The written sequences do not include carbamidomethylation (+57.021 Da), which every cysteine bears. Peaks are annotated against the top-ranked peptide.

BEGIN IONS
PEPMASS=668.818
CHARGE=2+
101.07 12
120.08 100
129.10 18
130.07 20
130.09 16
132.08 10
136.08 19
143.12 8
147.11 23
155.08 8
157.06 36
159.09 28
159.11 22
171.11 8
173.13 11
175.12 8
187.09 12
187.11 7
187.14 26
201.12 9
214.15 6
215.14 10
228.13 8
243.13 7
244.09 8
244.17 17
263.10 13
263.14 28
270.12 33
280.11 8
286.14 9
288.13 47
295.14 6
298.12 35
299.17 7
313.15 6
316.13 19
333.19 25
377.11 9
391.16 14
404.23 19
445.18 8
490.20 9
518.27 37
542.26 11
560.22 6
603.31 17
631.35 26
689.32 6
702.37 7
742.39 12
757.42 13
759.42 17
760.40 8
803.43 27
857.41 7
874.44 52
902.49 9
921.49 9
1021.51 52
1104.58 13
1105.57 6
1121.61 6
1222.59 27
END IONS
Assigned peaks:
- y1+, 147.11
- y2+, 333.19
- y3+, 404.23
- y4+, 518.27
- y5+, 631.35
- y6+, 759.42
- y7+, 874.44
- y8+, 1021.51
- b2+, 316.13
- y1-H2O+, 129.10
- y1-NH3+, 130.09
- y6-NH3+, 742.39
- y7-NH3+, 857.41
- b2-H2O+, 298.12
- b3-H2O+, 445.18
- b4-H2O+, 560.22
- a2+, 288.13
- int IN, 228.13
- int DQ, 244.09
- int FD, 263.10
- int INA, 299.17
- int FDQ, 391.16
- immonium Q, 101.07
- immonium F, 120.08
- immonium W, 159.09
Putative peptide: EWFDQINAWK (0.99)
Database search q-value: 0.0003
Taxon: Sordaria macrospora
Measured neutral mass: 1335.621 Da

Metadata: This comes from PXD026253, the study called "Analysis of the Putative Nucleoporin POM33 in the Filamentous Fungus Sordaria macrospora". The sample originates from Sordaria macrospora. The enzyme used for digestion was trypsin. What were the spectra measured on? Q Exactive HF. Note that fragments of known charge are reported as if singly charged.